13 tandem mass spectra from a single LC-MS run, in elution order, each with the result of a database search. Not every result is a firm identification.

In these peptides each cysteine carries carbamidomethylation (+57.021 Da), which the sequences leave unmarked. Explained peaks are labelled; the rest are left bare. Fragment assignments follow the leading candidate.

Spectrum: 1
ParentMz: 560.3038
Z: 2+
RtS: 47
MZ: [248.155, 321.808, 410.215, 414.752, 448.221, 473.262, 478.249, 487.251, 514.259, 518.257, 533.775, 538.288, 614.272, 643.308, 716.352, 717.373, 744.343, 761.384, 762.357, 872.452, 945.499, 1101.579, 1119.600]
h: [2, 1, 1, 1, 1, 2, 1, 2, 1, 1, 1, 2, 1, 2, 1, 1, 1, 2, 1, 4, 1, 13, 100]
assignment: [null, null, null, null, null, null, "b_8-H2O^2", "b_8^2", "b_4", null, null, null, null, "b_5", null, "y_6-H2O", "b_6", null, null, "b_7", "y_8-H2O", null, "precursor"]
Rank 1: RVEEETKTK (confidence 90%)
Precursor error: -0.1 ppm
Bonds covered: 5 of 8
From protein: Co-chaperonin GroES (groES, B8H164)

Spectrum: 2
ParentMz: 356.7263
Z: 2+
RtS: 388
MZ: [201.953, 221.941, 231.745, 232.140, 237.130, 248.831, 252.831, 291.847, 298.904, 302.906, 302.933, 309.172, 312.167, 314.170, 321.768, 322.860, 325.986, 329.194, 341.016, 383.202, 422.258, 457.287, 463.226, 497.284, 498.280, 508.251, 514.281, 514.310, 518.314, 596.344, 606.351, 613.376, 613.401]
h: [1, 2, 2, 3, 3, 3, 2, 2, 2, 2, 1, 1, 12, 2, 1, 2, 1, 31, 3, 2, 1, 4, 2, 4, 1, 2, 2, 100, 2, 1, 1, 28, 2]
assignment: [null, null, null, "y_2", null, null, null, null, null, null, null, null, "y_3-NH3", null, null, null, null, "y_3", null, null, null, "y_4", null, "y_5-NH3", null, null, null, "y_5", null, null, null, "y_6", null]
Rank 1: VVGKPGR (confidence 99%)
Precursor error: -1.6 ppm
Bonds covered: 5 of 6
From protein: Chitooligosaccharide deacetylase (CCNA_02688, A0A0H3CB99)

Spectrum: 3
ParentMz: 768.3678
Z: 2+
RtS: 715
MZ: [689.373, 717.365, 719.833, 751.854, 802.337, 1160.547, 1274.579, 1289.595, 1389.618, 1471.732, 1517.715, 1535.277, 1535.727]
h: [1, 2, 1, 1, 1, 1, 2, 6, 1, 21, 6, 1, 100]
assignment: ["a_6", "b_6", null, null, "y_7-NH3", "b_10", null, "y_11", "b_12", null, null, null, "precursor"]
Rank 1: VFQGERPM[Oxidation]AQDNK (confidence 90%)
Precursor error: +0.8 ppm
Bonds covered: 4 of 12
From protein: Chaperone protein DnaK (dnaK, P20442)

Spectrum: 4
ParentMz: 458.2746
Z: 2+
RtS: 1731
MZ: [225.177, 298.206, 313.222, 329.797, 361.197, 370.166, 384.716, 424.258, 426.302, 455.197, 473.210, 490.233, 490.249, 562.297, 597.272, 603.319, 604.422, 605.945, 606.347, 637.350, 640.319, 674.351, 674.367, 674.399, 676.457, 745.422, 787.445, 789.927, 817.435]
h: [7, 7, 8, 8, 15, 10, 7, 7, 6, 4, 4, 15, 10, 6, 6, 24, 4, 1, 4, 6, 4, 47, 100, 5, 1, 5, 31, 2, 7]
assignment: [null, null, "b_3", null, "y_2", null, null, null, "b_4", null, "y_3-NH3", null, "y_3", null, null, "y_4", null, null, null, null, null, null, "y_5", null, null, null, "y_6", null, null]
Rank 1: KLAIEWR (confidence 99%)
Precursor error: +0.9 ppm
Bonds covered: 5 of 6
From protein: D-galactose 1-dehydrogenase (CCNA_01018, A0A0H3C753)

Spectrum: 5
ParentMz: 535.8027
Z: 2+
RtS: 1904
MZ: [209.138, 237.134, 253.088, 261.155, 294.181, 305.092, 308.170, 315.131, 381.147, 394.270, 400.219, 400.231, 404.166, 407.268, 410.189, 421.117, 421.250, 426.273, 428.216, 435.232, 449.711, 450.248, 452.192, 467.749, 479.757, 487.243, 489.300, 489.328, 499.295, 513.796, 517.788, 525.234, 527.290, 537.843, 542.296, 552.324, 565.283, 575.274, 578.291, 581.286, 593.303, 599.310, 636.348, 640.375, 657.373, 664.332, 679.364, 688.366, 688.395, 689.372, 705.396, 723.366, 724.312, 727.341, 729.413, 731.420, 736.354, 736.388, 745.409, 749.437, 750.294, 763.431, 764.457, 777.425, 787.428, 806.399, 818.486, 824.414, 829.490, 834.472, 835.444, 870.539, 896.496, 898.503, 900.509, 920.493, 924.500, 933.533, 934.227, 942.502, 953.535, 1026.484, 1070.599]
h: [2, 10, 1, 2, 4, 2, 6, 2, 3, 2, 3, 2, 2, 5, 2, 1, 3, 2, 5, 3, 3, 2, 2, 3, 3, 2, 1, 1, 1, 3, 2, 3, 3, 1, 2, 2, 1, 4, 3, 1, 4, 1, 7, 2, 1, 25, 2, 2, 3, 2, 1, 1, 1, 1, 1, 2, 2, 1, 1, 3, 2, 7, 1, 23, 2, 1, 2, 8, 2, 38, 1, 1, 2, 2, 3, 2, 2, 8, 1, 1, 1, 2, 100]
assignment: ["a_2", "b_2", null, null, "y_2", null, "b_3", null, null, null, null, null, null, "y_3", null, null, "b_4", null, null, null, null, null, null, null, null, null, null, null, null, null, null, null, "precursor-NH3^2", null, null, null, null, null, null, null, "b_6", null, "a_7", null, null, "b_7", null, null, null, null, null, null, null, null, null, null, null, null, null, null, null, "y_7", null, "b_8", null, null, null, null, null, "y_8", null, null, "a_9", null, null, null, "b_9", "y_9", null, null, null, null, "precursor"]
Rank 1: HVAIDGALFK (confidence 99%)
Precursor error: -1.1 ppm
Bonds covered: 8 of 9
From protein: Thioredoxin reductase (CCNA_03013, A0A0H3CAI8)

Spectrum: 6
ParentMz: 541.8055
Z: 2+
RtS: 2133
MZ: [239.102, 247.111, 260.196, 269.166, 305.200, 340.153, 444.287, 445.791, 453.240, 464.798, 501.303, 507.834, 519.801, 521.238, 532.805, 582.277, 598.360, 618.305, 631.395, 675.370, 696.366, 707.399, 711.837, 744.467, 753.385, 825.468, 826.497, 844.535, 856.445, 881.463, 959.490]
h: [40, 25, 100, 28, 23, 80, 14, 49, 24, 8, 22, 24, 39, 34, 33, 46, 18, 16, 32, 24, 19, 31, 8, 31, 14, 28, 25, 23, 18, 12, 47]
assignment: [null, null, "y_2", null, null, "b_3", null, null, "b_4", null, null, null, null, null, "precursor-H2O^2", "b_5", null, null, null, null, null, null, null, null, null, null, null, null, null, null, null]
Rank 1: [Acetyl]-PEAIEIQLK (confidence 95%)
Precursor error: -5.1 ppm
Bonds covered: 4 of 8
From protein: PadR family transcriptional regulator (CA606_17250, A0A290N2P9)

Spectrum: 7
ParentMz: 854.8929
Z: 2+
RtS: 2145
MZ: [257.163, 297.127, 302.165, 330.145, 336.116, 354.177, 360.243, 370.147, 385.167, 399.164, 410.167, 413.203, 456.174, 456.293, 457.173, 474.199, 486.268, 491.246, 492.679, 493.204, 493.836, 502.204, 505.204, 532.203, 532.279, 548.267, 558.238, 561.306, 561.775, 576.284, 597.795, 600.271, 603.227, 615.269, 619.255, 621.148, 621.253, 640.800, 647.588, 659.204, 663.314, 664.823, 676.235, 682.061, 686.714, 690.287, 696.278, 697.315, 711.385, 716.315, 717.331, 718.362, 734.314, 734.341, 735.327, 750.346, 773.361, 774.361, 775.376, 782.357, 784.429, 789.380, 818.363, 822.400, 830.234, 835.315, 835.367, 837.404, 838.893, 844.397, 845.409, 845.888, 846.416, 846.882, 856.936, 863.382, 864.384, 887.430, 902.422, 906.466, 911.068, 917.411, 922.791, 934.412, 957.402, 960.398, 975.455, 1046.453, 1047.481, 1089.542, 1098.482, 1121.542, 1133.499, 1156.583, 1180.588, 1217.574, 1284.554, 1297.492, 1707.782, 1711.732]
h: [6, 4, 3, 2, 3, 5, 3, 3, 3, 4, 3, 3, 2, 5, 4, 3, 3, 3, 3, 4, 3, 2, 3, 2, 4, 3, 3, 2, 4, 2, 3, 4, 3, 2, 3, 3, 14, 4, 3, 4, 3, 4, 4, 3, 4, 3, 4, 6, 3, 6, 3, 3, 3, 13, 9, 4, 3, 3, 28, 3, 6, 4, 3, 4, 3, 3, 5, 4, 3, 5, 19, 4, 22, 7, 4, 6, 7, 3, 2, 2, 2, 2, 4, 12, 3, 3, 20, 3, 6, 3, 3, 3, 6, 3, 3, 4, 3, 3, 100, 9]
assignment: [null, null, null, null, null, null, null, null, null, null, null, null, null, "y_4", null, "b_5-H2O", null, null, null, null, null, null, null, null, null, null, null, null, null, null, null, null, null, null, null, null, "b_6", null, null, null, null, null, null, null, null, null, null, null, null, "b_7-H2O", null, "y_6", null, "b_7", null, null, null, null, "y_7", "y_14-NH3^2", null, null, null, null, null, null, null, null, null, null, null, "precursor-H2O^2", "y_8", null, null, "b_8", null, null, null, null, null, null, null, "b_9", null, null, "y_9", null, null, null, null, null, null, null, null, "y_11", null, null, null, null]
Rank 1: GADFTEIEAGM[Oxidation]DPALR (confidence 90%)
Precursor error: -3.6 ppm
Bonds covered: 7 of 15
From protein: Glutaredoxin (CCNA_00872, A0A0H3C4T7)
Likely interfering peptide: GSLGGGFSSGGFSGGSFSR (2+), giving b_8 663.31, b_9 750.35, y_8 844.40, b_11 864.38, b_13 1098.48

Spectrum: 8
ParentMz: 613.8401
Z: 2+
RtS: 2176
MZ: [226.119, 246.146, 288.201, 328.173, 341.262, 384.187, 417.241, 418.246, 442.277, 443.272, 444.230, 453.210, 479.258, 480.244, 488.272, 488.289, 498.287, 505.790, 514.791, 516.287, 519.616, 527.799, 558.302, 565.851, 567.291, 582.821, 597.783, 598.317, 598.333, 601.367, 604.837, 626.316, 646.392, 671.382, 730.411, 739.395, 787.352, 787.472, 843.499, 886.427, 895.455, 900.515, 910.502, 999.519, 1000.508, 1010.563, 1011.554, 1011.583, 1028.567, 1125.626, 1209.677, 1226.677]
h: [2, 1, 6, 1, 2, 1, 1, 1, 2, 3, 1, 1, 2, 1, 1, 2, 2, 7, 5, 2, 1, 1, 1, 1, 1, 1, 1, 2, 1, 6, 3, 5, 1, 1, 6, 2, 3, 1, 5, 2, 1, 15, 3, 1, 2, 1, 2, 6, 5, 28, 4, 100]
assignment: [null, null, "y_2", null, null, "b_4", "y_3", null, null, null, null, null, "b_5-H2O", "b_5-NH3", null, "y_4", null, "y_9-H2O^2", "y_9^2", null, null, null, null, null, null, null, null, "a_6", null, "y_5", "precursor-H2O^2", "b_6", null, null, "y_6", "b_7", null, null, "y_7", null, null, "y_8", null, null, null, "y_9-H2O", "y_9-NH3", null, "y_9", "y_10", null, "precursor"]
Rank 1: TPQGLEIAELR (confidence 70%) / TPQGLELAELR (confidence 30%)
I/L variants: identical fragment masses.

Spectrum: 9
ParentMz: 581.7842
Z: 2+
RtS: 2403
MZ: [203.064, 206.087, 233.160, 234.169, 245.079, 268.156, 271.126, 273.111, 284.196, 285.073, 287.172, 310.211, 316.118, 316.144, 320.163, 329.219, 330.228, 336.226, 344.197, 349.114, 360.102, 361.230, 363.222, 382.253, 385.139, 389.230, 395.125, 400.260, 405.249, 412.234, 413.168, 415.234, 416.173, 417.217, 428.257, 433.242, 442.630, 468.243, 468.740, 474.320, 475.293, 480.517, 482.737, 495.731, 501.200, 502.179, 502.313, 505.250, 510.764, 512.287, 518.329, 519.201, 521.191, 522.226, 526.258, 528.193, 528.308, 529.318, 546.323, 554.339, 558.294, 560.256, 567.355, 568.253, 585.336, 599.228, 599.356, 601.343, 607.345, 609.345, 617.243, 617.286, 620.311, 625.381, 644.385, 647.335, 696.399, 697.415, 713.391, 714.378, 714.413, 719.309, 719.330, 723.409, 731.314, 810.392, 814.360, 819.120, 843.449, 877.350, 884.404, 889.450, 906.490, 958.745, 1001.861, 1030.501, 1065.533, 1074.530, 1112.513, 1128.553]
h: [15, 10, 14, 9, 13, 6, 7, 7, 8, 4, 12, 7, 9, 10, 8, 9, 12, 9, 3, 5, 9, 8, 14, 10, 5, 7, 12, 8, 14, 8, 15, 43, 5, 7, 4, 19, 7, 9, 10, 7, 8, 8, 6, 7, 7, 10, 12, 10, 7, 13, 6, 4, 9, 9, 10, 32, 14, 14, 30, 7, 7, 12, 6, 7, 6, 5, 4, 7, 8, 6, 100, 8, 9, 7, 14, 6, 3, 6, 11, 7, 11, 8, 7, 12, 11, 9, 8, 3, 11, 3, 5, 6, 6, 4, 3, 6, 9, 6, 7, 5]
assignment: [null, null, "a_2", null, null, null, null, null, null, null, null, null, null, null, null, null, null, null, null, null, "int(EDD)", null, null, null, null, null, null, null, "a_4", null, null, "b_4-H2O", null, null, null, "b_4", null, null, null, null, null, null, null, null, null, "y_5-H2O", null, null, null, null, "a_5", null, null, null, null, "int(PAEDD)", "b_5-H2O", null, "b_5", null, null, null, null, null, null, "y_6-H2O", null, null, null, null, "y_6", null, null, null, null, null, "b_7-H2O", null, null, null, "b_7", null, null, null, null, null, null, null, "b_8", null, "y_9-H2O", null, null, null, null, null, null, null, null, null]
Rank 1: FLATLPAEDDA (confidence 90%)
Precursor error: -1.3 ppm
Bonds covered: 4 of 10
From protein: Diguanylate receptor protein dgrA (dgrA, A0A0H3C8I1)

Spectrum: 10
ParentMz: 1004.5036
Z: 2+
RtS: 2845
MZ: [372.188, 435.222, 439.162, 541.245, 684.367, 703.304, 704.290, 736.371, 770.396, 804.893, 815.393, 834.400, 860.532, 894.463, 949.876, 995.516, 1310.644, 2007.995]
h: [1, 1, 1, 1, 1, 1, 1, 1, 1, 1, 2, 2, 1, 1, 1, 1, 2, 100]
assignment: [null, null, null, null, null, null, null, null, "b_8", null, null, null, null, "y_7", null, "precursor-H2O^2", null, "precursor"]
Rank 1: TLADNAIAAASDLRDSFEK (confidence 60%) / another sequence or form (confidence 40%)

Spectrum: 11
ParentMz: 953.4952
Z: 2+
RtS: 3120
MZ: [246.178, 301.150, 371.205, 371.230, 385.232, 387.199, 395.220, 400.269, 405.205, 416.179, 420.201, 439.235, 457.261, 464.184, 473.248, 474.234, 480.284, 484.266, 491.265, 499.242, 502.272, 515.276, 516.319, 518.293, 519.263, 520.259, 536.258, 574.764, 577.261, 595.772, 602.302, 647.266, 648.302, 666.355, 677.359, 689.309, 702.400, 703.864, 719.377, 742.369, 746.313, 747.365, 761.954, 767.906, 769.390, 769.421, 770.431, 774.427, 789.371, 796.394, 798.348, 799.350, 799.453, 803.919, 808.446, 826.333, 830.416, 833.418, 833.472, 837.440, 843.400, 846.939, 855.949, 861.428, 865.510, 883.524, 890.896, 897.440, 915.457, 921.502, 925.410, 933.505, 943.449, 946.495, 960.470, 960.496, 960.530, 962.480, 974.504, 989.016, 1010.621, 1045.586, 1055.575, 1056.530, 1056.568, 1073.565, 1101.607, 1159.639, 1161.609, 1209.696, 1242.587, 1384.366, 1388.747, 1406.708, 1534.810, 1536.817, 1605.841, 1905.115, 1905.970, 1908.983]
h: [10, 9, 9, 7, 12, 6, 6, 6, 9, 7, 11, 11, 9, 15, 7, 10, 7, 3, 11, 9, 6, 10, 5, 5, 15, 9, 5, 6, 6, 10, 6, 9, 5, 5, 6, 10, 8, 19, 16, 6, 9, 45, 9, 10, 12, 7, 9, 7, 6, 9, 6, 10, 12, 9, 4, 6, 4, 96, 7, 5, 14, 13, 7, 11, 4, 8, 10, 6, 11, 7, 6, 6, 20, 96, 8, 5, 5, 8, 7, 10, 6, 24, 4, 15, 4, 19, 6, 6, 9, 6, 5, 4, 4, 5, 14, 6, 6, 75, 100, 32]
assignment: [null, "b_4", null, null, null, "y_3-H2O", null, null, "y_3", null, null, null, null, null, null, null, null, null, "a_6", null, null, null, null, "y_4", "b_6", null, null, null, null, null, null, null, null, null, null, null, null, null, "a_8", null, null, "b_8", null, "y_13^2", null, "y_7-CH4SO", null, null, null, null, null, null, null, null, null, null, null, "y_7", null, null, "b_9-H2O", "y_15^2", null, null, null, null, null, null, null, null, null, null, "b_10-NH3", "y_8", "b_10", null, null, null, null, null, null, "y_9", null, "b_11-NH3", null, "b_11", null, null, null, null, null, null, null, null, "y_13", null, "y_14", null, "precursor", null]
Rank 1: GGVSAFDLNVLPM[Oxidation]AITER (confidence 99%)
Precursor error: +4.8 ppm
Bonds covered: 10 of 17
From protein: TonB-dependent outer membrane receptor (CCNA_01155, A0A0H3C8S1)

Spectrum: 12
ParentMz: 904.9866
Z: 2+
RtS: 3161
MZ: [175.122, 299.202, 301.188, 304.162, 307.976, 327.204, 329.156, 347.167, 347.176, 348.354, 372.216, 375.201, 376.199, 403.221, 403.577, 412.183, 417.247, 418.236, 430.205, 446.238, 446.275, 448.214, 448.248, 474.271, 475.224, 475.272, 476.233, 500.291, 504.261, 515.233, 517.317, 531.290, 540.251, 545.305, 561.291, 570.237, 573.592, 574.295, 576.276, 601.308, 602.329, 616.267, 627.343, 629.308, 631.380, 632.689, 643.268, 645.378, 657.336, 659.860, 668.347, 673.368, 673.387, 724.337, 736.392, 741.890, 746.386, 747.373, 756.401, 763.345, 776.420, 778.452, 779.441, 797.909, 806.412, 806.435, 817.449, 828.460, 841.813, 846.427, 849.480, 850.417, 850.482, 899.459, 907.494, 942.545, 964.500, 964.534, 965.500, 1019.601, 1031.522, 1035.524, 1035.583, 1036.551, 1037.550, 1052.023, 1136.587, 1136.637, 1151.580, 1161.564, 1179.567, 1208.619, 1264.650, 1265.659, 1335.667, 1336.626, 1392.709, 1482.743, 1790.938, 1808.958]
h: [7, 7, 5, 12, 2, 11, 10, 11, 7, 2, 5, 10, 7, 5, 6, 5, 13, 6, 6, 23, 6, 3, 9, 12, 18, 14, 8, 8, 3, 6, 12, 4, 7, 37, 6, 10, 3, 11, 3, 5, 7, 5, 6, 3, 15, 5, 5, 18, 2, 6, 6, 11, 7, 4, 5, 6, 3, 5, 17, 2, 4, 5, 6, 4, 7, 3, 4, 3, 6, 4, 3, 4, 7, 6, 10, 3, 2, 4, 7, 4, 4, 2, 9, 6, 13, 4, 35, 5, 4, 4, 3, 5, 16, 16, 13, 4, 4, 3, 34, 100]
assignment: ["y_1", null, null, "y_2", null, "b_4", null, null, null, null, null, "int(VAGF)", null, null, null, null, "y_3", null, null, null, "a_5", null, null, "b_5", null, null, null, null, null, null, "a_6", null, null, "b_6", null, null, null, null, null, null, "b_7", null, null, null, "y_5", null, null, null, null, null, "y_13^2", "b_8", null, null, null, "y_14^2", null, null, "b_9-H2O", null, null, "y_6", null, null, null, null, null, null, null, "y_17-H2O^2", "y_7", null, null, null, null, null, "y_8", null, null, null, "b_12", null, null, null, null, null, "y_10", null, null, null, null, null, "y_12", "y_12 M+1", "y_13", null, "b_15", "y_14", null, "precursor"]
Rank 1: VVAGFAGATADAFTLIER (confidence 90%)
Precursor error: +6.5 ppm
Bonds covered: 12 of 17
From protein: ATP-dependent protease subunit HslV (hslV, Q9A239)

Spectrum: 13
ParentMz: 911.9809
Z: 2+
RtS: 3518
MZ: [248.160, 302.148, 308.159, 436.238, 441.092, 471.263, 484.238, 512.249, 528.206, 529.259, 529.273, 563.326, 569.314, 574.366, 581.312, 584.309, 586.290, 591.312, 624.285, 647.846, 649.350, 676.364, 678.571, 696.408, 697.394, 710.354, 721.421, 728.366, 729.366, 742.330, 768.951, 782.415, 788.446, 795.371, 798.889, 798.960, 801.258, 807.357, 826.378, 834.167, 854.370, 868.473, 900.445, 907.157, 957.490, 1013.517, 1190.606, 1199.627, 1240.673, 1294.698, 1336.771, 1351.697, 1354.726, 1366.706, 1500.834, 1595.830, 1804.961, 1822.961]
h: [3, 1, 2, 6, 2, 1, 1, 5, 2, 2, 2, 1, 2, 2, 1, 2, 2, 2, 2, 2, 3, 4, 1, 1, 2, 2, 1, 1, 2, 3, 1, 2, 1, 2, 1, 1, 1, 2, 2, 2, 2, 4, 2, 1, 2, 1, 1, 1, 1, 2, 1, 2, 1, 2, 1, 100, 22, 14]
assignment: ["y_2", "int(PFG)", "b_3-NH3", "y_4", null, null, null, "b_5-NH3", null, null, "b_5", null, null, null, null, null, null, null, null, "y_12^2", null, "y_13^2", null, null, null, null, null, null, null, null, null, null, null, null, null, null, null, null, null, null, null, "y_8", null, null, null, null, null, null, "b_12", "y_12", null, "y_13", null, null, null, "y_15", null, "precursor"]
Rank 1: QVPFGPDTLTALFSTTK (confidence 90%)
Precursor error: -2.2 ppm
Bonds covered: 7 of 16
From protein: Beta-lactamase class C family protein (CCNA_00255, A0A0H3C4U3)

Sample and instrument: Source organism: Caulobacter vibrioides NA1000. The sample: strain: NA1000; medium: PYE. The peptides come from proteins digested with trypsin. Instrument used: timsTOF Pro.